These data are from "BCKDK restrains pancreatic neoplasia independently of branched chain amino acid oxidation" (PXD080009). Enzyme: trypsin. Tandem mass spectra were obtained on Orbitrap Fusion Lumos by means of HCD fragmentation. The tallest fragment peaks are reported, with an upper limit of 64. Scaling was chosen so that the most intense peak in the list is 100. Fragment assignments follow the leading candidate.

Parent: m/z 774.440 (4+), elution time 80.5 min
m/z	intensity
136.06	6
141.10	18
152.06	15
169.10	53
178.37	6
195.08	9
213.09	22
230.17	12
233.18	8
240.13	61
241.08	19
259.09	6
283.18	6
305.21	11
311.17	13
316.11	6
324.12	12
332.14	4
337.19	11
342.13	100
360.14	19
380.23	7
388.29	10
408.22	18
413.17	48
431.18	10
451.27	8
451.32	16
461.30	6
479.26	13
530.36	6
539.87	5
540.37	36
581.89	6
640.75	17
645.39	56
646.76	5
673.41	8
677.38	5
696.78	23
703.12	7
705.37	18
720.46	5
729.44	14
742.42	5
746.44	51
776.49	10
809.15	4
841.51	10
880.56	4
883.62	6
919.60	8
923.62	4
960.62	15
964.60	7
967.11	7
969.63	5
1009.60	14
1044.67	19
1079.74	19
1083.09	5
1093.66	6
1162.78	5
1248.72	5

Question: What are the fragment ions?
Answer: internal APA 240.13 | b2-H2O 241.08 | b2 259.09 | tag ion 305.21 | internal APAA 311.17 | a3 332.14 | internal PAAP 337.19 | b3-H2O 342.13 | b3 360.14 | internal PAAPA 408.22 | b4-H2O 413.17 | b4 431.18 | y1 451.32 | internal PAAPAA 479.26 | y4++ 540.37 | y5-H3PO4++ 581.89 | y9+++ 673.41 | y11+++ 729.44 | y14+++ 809.15 | y2 883.62 | y9-H3PO4++ 960.62 | y11-H3PO4++ 1044.67 | y4 1079.74 | y11++ 1093.66 | y5-H3PO4 1162.78

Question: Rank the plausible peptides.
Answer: {"[+42.0106]-SETAPAAPAAPAPVEK[+304.2071]T[+79.9663]PVK[+304.2071]K[+304.2071]": "high"}

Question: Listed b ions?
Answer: b2, b3 and b4.

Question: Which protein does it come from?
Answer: Histone H1.3 (H1-3, P43277), residues 2 to 22.

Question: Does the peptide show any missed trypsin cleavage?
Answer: 2, C-terminal to K16 and K20.

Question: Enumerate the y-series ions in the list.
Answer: y1, y2, y4, y9, y11 and y14.